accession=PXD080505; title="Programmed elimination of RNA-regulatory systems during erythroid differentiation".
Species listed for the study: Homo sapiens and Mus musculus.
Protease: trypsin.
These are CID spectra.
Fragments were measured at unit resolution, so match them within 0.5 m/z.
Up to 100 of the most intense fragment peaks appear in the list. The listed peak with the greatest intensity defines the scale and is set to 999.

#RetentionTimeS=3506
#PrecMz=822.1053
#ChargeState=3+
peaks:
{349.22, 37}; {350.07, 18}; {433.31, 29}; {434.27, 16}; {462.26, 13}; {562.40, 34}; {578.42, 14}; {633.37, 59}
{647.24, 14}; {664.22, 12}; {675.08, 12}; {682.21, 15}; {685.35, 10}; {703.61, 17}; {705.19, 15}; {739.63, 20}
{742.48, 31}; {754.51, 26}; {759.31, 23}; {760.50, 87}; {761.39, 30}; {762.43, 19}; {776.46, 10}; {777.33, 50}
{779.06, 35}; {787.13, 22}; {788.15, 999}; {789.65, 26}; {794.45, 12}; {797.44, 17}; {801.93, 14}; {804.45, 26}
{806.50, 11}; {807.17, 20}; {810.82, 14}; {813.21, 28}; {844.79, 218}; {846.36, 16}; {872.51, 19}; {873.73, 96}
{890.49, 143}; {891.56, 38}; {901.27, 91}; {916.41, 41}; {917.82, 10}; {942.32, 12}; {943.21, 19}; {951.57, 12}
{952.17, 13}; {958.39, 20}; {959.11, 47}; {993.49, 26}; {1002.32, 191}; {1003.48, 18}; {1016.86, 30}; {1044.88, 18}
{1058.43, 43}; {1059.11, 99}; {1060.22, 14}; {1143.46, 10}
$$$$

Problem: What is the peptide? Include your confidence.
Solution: NAYLSDLLPDK(tmt)DQEAEGK(tmt), almost certain, 99%

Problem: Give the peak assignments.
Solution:
* 349.22 = b3
* 433.31 = y2
* 562.40 = y3
* 633.37 = y4
* 759.31 = b7-H2O
* 760.50 = y16^3+ or b7-NH3
* 777.33 = b7
* 788.15 = y10^2+ or b12^2+
* 844.79 = y11^2+
* 890.49 = y6 or b8
* 901.27 = y12^2+
* 916.41 = b14^2+
* 958.39 = y13^2+
* 1002.32 = y14^2+

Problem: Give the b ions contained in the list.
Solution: b3, b7 and b14.

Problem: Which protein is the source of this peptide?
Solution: DNA helicase B (Helb, Q6NVF4, Mus musculus), residues 768 to 785.

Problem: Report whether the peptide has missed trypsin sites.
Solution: 1 missed, following K11.